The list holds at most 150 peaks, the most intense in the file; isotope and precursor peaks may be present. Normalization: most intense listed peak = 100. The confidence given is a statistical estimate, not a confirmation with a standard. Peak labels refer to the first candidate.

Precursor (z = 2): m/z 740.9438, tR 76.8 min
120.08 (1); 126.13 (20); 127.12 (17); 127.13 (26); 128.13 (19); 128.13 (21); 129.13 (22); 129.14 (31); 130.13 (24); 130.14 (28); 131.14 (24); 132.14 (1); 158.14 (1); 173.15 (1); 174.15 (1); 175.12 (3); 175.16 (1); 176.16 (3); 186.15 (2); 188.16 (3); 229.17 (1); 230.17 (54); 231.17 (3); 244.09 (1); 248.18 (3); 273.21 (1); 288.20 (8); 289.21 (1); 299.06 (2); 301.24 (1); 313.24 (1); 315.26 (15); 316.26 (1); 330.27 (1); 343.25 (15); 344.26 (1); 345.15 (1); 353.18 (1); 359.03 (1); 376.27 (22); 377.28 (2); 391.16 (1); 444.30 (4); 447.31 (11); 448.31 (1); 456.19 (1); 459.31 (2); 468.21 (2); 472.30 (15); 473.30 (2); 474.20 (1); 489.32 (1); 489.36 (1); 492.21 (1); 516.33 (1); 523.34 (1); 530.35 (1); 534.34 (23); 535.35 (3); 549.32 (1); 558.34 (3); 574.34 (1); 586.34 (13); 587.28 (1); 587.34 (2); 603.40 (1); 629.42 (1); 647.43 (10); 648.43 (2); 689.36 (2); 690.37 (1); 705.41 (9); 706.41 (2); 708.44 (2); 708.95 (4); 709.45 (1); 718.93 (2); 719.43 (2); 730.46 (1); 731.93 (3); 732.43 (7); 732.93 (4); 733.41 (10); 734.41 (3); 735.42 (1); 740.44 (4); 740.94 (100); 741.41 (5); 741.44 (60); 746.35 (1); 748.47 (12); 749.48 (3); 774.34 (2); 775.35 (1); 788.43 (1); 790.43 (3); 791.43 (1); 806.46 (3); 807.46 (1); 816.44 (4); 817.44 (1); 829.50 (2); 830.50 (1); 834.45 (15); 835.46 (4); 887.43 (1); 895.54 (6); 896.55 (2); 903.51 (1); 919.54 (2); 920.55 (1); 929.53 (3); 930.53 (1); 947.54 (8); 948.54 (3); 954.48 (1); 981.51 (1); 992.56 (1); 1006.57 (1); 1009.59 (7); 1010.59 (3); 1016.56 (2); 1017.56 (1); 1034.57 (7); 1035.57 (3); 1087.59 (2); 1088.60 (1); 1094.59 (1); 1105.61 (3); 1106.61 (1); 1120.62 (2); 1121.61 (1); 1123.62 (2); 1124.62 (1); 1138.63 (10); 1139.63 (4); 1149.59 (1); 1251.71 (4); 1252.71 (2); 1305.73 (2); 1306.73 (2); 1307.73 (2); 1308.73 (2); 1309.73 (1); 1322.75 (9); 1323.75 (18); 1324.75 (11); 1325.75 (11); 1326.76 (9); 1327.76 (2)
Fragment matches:
- parent^2, 740.94
- parent^2 M+1, 741.44
- cleaved tag, 230.17
- reporter ion, 129.14
- reporter ion, 130.14
- reporter ion, 127.13
- reporter ion, 130.13
- reporter ion, 131.14
- y3, 534.34
- reporter ion, 129.13
- y1, 376.27
- reporter ion, 128.13
- reporter ion, 126.13
- reporter ion, 128.13
- reporter ion, 127.12
- b5, 834.45
- b1, 343.25
- b2, 472.30
- a1, 315.26
- b3, 586.34
- y5, 748.47
- y2, 447.31
- y8, 1138.63
- b4, 733.41
- y4, 647.43
- a4, 705.41
- b6, 947.54
- y7, 1009.59
- b7, 1034.57
- parent-17^2, 732.43
- y6, 895.54
- a2, 444.30
- y8 M+1, 1139.63
- b5 M+1, 835.46
- b5-18, 816.44
- parent-17^2 M+1, 732.93
- parent-18^2, 731.93
- a5, 806.46
- a3, 558.34
- y3 M+1, 535.35
- cleaved tag M+1, 231.17
- y5 M+1, 749.48
- b6 M+1, 948.54
- b7 M+1, 1035.57
- b6-18, 929.53
- b4 M+1, 734.41
- y7 M+1, 1010.59
- b8, 1105.61
- a6, 919.54
- b7-18, 1016.56
- b8-18, 1087.59
- y6 M+1, 896.55
- b3 M+1, 587.34
- y1 M+1, 377.28
- a4 M+1, 706.41
- y4 M+1, 648.43
- b2 M+1, 473.30
- y8-18, 1120.62
- b8 M+1, 1106.61
- int(EN), 244.09
- b1 M+1, 344.26
- b6-18 M+1, 930.53
- a1 M+1, 316.26
- y2 M+1, 448.31
- immonium F, 120.08
- b7-18 M+1, 1017.56
- y3-18, 516.33
- a6 M+1, 920.55
- b8-18 M+1, 1088.60
- a5 M+1, 807.46
- int(ENFT), 492.21
- y7-17, 992.56
- int(ENF), 391.16
- b5-18 M+1, 817.44
- a7, 1006.57
- y5-18, 730.46
- y4-18, 629.42
- reporter ion M+1, 132.14
Best match: (tmt)-IENFTISAK(tmt) 99%
Calculated monoisotopic mass: 1479.8703 Da
Precursor error: +1.9 ppm
Cleavages seen: 8 of 8
Protein match: ATP-binding cassette sub-family F member 1 (Dmel\CG1703, Q9VYW4)
Protein positions: 354-362
Protein's organism: Drosophila melanogaster

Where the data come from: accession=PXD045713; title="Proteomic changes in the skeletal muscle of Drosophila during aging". Sample: Drosophila melanogaster. Recorded for this sample: run type: fraction series; strain: w1118; material: thorax (skeletal muscle), male; mixed conditions: age 1 week and 8 weeks; fraction: 4. Proteolysis: trypsin. The instrument was Orbitrap Fusion, and the fragmentation method was HCD.